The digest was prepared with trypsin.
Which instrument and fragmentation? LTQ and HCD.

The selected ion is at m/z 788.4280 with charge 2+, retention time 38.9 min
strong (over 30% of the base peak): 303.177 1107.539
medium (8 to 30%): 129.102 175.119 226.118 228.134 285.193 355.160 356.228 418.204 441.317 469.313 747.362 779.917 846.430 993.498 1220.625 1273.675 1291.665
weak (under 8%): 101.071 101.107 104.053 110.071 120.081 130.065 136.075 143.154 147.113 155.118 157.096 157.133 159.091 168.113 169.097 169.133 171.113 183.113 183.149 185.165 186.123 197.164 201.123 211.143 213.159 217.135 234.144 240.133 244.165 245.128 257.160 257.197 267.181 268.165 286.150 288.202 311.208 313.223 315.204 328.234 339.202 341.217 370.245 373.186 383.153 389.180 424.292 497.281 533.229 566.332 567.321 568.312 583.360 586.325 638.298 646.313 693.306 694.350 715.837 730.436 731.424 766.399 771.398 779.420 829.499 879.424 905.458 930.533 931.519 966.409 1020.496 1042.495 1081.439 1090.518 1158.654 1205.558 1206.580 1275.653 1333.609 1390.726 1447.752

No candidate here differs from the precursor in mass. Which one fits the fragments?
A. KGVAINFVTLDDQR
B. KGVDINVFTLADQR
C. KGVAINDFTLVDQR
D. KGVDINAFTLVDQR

The answer is KGVAINFVTLDDQR, option A. The b and y ion matches total 22 for A, 10 for B, 16 for C and 10 for D.

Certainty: high
Labelled peaks: 101.071 (immonium Q), 101.107 (a1), 120.081 (immonium F), 129.102 (int. GV-CO), 157.096 (int. GV), 168.113 (b2-H2O), 169.097 (b2-NH3), 171.113 (int. VA), 175.119 (y1), 183.113 (int. VT-H2O), 186.123 (b2), 201.123 (int. VT), 228.134 (int. IN), 257.197 (a3), 267.181 (b3-H2O), 268.165 (b3-NH3), 285.193 (b3), 286.150 (y2-NH3), 303.177 (y2), 328.234 (a4), 339.202 (b4-NH3), 341.217 (int. GVAI), 356.228 (b4), 418.204 (y3), 441.317 (a5), 469.313 (b5), 533.229 (y4), 566.332 (b6-NH3), 583.360 (b6), 646.313 (y5), 747.362 (y6), 779.420 (precursor-H2O++), 779.917 (precursor-NH3++), 829.499 (b8), 846.430 (y7), 930.533 (b9), 993.498 (y8), 1090.518 (y9-NH3), 1107.539 (y9), 1158.654 (b11), 1220.625 (y10), 1273.675 (b12), 1291.665 (y11), 1390.726 (y12), 1447.752 (y13)